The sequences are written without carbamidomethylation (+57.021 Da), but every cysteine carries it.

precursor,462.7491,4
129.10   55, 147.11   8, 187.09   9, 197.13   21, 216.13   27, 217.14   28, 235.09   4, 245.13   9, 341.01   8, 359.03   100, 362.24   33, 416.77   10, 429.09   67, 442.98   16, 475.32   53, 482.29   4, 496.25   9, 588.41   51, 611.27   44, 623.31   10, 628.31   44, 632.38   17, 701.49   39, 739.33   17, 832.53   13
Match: EIRDDQQMMLLLSKK (prob. 0.99)
Modifications: none; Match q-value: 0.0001; From protein: DNA-binding transcriptional dual regulator (fnrA, Q88F34); Species: Pseudomonas putida; Precursor neutral mass: 1846.967 Da
Assignments:
  147.11 y1
  362.24 y3
  475.32 y4
  588.41 y5
  701.49 y6
  832.53 y7
  416.77 y7^2+
  482.29 y8^2+
  129.10 y1-H2O
  496.25 b4-H2O
  611.27 b5-H2O
  739.33 b6-H2O
  216.13 SK internal
  217.14 ML-CO internal
  245.13 ML internal

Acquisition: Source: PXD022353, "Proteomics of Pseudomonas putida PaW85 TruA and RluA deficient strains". Species sampled: Pseudomonas putida KT2440. The sample: strain: PaW85 (KT2440 isogenic); material: whole cells; genotype: rluA deletion; medium: M9 glucose + casamino acids; time: mid-log phase. Peptides were generated by digestion with trypsin. Data were collected on LTQ Orbitrap XL.